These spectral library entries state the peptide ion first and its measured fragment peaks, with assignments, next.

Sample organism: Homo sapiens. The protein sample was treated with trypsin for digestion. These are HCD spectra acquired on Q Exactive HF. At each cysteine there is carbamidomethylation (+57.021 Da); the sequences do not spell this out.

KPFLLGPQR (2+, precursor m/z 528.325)
120.081	20 imm. F
129.103	51
136.077	59
145.259	12
145.308	7
145.317	7
145.360	12
147.114	8
175.120	37 y1
217.134	13 int(PF-28)
221.130	14
226.157	13 b2
245.131	16 int(PF)
355.216	16 b3-18
358.213	13 int(PFL)
413.872	38
457.257	36 y4
519.322	16 prec-18^2+
540.544	20
570.339	49 y5
581.296	36
683.423	52 y6
716.378	14
735.738	12
813.426	21
830.496	70 y7
927.549	100 y8
Certainty: firm, 99%